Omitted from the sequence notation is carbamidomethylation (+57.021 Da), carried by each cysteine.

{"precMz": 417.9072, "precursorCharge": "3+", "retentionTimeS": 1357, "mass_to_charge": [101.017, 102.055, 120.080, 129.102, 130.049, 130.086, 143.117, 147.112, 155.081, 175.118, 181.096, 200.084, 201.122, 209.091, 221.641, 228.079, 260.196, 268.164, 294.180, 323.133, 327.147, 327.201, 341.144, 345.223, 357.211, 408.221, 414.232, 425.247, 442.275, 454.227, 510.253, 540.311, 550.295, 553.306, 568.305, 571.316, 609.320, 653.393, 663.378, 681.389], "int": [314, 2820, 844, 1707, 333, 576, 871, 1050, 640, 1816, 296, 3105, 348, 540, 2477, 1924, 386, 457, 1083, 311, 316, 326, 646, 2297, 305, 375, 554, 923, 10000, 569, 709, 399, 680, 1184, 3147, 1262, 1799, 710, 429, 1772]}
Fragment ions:
102.06  immonium E
155.08  int GP
175.12  y1
221.64  y4 2+
268.16  int PGI
341.14  int EGPG
345.22  y3
357.21  b3
414.23  b4
425.25  y4-NH3
442.28  y4
540.31  a6
550.30  b6-H2O
553.31  y5-H2O
568.31  b6
571.32  y5
653.39  a7
663.38  b7-H2O
681.39  b7
Putative peptide: KVEGPGIEPGIR (secure, 99%)
Mods: none; Molecular formula: C55H94N16O17; Calculated monoisotopic mass: 1250.6983 Da; Matched intensity: 65%; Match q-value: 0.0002; Peptide ends: one end was not made by the enzyme

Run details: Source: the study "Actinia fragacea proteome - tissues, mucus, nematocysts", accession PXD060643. Organism(s): Actinia fragacea. Conditions of this sample: extract: SDT buffer protein extract, trypsin digest. The sample was digested using trypsin. The mass spectrometer was Q Exactive HF.